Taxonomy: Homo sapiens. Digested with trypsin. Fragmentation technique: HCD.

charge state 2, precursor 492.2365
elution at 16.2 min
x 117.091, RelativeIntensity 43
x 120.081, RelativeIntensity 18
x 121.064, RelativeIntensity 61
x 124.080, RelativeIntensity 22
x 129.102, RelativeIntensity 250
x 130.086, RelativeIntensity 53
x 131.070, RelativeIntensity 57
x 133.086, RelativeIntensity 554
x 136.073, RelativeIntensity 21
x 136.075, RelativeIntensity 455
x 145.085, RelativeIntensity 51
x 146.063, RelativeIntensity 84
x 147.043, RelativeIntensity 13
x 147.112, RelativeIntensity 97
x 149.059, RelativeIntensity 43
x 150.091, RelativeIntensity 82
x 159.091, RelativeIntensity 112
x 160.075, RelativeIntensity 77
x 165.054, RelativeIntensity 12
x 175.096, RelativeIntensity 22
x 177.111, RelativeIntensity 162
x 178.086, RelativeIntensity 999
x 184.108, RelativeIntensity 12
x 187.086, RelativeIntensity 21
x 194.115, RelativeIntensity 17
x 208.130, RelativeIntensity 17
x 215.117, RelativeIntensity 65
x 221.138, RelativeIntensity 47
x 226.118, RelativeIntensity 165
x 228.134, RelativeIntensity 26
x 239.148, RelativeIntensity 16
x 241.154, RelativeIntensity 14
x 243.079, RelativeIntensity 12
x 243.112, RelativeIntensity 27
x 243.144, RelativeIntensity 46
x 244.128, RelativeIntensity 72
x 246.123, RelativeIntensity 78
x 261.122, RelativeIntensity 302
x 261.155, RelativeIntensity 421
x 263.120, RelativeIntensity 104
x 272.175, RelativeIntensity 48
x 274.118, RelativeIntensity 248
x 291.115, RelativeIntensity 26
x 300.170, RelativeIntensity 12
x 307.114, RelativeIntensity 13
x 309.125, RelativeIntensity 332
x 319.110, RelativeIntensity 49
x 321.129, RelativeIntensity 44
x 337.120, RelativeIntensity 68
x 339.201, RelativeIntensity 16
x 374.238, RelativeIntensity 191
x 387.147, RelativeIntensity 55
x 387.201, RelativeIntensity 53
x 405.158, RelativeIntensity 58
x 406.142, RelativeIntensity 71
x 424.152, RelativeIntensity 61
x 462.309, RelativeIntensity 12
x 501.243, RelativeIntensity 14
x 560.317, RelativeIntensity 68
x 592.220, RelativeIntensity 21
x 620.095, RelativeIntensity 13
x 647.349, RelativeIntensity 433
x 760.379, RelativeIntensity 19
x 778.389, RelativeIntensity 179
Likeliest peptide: (+42.01)-YMSWINK (very high, 99%)
Mods: acetylation on the N-terminus; Calculated mass: 982.4582 Da; Mass error: +0.2 ppm; Intensity explained: 67%; Source protein: Kallikrein-10 (KLK10, O43240); Residues: 265-271; Neutral mass: 982.458 Da; Order not fixed by the main ion series: none
Peak annotations:
129.102  y1-H2O
130.086  y1-NH3
136.075  immonium Y
147.112  y1
159.091  immonium W
178.086  a1
228.134  internal IN
243.144  y2-H2O
244.128  y2-NH3
246.123  internal SW-CO
261.155  y2
272.175  internal WI-CO
274.118  internal SW
300.170  internal WI
309.125  a2
319.110  b2-H2O
337.120  b2
374.238  y3
387.147  internal MSW-H2O
387.201  internal SWI
405.158  internal MSW
406.142  b3-H2O
424.152  b3
501.243  internal SWIN
560.317  y4
592.220  b4-H2O
647.349  y5
760.379  y6-H2O
778.389  y6